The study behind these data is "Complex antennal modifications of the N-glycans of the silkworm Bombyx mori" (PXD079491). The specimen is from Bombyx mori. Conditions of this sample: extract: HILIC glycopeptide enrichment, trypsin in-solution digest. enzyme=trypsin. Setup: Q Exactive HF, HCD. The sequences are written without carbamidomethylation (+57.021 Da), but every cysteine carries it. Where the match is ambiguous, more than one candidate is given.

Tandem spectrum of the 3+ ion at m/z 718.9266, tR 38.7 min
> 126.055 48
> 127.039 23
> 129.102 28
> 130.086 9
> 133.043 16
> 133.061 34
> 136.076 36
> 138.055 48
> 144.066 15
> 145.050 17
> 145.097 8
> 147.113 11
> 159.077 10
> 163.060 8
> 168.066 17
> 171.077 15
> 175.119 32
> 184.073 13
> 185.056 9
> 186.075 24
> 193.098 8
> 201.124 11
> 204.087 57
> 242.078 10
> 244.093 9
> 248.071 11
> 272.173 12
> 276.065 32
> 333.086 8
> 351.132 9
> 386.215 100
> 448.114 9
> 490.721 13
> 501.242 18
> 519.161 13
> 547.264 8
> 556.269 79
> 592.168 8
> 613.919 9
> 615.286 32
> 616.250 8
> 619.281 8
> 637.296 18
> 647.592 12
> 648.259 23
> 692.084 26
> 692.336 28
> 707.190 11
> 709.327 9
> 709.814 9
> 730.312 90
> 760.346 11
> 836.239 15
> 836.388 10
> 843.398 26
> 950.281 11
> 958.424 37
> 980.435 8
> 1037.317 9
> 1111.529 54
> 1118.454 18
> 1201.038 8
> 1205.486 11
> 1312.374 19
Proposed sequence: DCGDGSDENSCDIDNDPNR
How sure: 0.99
Modifications: only the fixed ones | Theoretical neutral mass: 2153.7498 Da | Explained intensity: 38% | Backbone bonds with an ion: 15 of 18 | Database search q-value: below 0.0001
Fragment ions:
y1 175.119
y3 386.215
y4 501.242
y5 615.286
y6 730.312
y7 843.398
y8 958.424
y9 1118.454
y10 1205.486
b2 276.065
b3 333.086
b4 448.114
b6 592.168
b7 707.190
b8 836.239
b9 950.281
b10 1037.317
b12 1312.374
a2 248.071
C(cam) immonium 133.043